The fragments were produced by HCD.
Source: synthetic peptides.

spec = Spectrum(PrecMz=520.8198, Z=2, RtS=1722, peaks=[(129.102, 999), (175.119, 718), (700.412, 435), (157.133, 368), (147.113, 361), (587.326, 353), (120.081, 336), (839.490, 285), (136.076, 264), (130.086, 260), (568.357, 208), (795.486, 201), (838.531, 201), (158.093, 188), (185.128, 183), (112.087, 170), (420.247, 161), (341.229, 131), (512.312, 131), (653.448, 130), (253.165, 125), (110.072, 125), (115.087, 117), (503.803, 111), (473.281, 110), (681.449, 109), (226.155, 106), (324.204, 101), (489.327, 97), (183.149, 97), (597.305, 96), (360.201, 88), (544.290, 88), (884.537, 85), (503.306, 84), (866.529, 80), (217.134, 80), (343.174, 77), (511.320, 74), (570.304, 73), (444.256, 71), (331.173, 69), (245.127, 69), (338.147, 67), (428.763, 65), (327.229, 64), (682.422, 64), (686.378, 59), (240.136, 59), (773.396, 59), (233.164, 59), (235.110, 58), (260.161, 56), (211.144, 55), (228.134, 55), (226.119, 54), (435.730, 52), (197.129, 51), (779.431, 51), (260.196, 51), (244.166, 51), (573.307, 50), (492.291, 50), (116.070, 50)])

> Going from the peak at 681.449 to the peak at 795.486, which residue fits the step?
Spacing 114.037 -> asparagine (N), residue mass 114.043.

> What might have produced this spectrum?
- ALRLNINAR | 99%

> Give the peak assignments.
175.119 -> y1, 700.412 -> y6, 157.133 -> a2, 587.326 -> y5, 839.490 -> y7-NH3, 568.357 -> b5, 795.486 -> b7, 838.531 -> a8, 158.093 -> y1-NH3, 185.128 -> b2, 112.087 -> Imm-R-NH3, 420.247 -> y7-NH3++, 341.229 -> b3, 512.312 -> precursor-NH3++, 653.448 -> a6, 473.281 -> y4, 681.449 -> b6, 324.204 -> b3-NH3, 360.201 -> y3, 866.529 -> b8, 343.174 -> y3-NH3, 570.304 -> y5-NH3, 428.763 -> y7++, 228.134 -> internal LN